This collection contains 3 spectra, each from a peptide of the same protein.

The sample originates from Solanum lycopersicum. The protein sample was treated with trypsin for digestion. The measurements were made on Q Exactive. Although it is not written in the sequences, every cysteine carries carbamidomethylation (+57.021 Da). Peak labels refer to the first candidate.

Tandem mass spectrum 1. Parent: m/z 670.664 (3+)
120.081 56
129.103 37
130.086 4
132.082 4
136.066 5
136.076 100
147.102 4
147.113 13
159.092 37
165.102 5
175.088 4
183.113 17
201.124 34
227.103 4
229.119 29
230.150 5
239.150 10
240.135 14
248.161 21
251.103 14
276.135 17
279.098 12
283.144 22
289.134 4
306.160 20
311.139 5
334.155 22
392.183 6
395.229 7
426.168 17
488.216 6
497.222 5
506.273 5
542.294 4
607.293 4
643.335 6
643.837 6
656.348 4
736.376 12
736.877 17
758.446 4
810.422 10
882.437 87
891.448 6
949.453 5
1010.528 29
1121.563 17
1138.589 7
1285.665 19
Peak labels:
147.113 y1 +K
248.161 y2 +T
395.229 y3 +F
542.294 y4 +F
656.348 y5 +N
882.437 y7 +PE
1010.528 y8 +K
1138.589 y9 +Q
1285.665 y10 +F
643.335 y10++
736.376 y11++ +W
891.448 y13++ +YF
229.119 b2 +LD
392.183 b3 +Y
129.103 y1-H2O
130.086 y1-NH3
230.150 y2-H2O
1121.563 y9-NH3
201.124 a2
227.103 internal-PE
251.103 internal-DY-CO
276.135 internal-FQ
279.098 internal-DY
283.144 internal-YF-CO
306.160 internal-FW-CO
311.139 internal-YF
334.155 internal-FW
426.168 internal-DYF
488.216 internal-PENF
497.222 internal-YFW
120.081 Imm-F
136.076 Imm-Y
159.092 Imm-W
643.837 y10++ iso1
736.877 y11++ iso1
Best candidate: LDYFWFQKPENFFTK (99%)

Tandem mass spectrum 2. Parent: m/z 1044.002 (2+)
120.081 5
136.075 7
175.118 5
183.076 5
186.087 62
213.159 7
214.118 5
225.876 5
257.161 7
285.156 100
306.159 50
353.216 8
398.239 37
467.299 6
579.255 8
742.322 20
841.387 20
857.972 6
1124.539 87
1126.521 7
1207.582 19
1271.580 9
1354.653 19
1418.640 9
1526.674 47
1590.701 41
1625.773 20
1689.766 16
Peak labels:
175.118 y1 +R
306.159 y2 +M
579.255 y5 +TGD
742.322 y6 +Y
841.387 y7 +V
1124.539 y10 +PSV
1271.580 y11 +M(+15.99)
1418.640 y12 +F
1590.701 y14 +GD
1689.766 y15 +V
186.087 b2 +AN
285.156 b3 +V
398.239 b4 +L
1207.582 y11-CH4SO
1354.653 y12-CH4SO
1625.773 y15-CH4SO
257.161 a3
213.159 internal-VL
214.118 internal-NV
120.081 Imm-F
136.075 Imm-Y
Best candidate: ANVLVGDFM(+15.99)PSVVYTGDMR (99%)

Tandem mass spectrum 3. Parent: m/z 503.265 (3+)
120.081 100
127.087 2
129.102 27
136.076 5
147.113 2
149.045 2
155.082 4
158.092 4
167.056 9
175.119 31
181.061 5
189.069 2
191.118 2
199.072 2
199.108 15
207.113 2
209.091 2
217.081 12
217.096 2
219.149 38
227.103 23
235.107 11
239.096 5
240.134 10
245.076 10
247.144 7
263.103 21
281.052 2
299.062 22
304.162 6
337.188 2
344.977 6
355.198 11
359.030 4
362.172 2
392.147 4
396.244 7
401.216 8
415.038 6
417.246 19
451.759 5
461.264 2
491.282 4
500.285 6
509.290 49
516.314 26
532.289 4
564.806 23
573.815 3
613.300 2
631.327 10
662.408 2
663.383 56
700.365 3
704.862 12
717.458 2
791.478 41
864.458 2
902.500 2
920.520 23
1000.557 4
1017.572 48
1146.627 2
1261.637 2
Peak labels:
175.119 y1 +R
304.162 y2 +E
417.246 y3 +L
516.314 y4 +V
663.383 y5 +F
791.478 y6 +K
396.244 y6++
920.520 y7 +E
1017.572 y8 +P
509.290 y8++
1146.627 y9 +E
573.815 y9++
1261.637 y10 +D
631.327 y10++
704.862 y11++ +F
247.144 b2 +VF
362.172 b3 +D
158.092 y1-NH3
451.759 y7-H2O++
1000.557 y8-NH3
500.285 y8-H2O++
564.806 y9-H2O++
219.149 a2
199.108 internal-EP-CO
209.091 internal-EP-H2O
217.081 internal-DE-CO
227.103 internal-EP
235.107 internal-FD-CO
245.076 internal-DE
263.103 internal-FD
337.188 internal-PEK-H2O
355.198 internal-PEK
392.147 internal-FDE
120.081 Imm-F
Best candidate: VFDEPEKFVLER (99%)

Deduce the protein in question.
Fatty acid hydroperoxide lyase, chloroplastic (HPL, K4CF70).

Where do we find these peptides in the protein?
LDYFWFQKPENFFTK (35-49), ANVLVGDFMPSVVYTGDMR (98-116), VFDEPEKFVLER (396-407).

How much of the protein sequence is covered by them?
46 of the 476 residues, or 10%.